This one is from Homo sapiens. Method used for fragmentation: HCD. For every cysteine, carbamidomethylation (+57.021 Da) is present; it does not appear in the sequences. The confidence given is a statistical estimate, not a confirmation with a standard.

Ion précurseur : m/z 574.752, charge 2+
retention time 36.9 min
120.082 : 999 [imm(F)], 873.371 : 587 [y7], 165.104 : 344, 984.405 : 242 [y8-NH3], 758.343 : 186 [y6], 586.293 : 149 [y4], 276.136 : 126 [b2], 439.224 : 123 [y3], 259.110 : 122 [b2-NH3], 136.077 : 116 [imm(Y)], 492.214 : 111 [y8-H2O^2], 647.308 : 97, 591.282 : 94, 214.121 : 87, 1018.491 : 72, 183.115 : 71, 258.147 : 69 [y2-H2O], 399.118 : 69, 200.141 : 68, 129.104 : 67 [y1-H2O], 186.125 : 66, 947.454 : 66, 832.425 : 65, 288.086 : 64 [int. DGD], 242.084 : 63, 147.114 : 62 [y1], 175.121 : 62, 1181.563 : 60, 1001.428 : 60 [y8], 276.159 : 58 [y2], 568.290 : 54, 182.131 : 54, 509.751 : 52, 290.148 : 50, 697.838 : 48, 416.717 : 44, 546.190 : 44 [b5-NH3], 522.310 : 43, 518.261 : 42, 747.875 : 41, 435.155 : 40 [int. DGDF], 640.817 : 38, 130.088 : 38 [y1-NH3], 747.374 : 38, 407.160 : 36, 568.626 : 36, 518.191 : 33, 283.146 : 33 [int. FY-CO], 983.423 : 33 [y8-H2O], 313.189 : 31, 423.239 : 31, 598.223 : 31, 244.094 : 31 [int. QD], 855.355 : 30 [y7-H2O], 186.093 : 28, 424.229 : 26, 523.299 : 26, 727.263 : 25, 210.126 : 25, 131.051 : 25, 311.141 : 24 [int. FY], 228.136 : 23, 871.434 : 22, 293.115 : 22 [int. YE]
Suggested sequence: FQDGDFYEK, secure
Formula: C53H69N11O18 | Matched intensity: 61% | Measured neutral mass: 1147.489 Da
Likely also present: QVVNVYADGKEVEDR (3+, m/z 574.29): y1 175.121, b2 228.136, y2 290.148, y4 518.261, y5 647.308, y7 832.425, y8 947.454, y9 1018.491, y10 1181.563